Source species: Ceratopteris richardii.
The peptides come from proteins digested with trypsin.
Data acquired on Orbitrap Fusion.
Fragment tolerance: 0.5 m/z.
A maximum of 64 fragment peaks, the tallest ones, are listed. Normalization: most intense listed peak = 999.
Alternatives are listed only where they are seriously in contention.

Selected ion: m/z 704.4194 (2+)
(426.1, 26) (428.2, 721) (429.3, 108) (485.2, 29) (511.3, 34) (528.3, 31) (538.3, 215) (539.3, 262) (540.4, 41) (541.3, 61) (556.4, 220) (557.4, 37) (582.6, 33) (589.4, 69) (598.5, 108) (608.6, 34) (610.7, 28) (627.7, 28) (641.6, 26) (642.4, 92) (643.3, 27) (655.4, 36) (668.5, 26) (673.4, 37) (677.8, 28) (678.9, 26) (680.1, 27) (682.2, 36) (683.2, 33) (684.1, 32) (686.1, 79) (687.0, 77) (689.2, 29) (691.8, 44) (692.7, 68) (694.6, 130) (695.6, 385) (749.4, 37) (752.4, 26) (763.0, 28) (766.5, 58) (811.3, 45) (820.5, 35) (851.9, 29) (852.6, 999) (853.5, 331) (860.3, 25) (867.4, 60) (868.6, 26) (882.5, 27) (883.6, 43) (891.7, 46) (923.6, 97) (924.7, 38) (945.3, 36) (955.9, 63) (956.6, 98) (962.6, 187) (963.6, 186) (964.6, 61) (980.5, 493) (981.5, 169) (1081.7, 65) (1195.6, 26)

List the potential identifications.
1. VLNTGAPITIPVGR [99%]

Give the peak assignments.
[(428.2, "y4 or b4"), (485.2, "b5"), (528.3, "a6"), (538.3, "b6-H2O"), (539.3, "b6-NH3"), (540.4, "b6-NH3 13C"), (541.3, "y5"), (556.4, "b6"), (557.4, "b6 13C"), (598.5, "y12(2+)"), (642.4, "y6"), (643.3, "y6 13C"), (695.6, "parent-H2O(2+)"), (749.4, "b8-NH3"), (766.5, "b8"), (852.6, "y8"), (853.5, "y8 13C"), (867.4, "b9"), (868.6, "b9 13C"), (923.6, "y9"), (924.7, "y9 13C"), (962.6, "b10-H2O or y10-H2O"), (980.5, "y10"), (981.5, "y10 13C"), (1081.7, "y11"), (1195.6, "y12")]

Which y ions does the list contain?
y5, y6, y8, y9, y10, y11 and y12.